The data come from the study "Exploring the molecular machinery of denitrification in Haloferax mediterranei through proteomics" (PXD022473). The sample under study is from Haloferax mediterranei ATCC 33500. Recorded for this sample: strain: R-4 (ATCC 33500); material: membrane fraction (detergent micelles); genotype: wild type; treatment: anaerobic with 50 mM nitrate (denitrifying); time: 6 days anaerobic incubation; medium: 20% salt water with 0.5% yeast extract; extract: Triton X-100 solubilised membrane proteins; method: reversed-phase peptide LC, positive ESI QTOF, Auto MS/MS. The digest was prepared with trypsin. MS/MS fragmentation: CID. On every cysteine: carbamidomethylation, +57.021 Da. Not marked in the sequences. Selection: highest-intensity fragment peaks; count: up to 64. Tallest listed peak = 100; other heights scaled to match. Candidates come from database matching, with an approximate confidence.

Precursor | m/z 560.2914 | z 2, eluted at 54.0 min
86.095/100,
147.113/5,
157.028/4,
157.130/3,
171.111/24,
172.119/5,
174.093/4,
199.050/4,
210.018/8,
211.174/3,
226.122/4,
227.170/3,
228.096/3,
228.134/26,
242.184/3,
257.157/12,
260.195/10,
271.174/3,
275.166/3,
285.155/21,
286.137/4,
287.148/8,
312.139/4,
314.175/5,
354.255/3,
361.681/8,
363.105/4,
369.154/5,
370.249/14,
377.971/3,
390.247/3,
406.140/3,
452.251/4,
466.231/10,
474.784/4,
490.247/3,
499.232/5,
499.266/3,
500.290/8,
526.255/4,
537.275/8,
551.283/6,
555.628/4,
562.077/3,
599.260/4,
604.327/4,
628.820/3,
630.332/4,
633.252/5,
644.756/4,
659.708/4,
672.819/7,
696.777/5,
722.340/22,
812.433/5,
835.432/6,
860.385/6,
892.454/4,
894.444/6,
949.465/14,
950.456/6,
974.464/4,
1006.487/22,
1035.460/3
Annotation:
86.10 immonium L/I
147.11 y1
171.11 b2
228.13 b3
242.18 y2-H2O
260.20 y2
285.16 b4
466.23 y9-H2O++
490.25 y4
551.28 parent-H2O++
630.33 b7
722.34 y6
835.43 y7
860.39 b9
892.45 y8
949.47 y9
1006.49 y10
Plausible peptides:
- LGGGLTMDDIK (confidence 99%)
Calculated monoisotopic mass: 1118.5642 Da
Intensity explained: 56%
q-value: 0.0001
Source protein: Thioredoxin (trxA, I3R404)
Order not shown by the fragments: T6-M7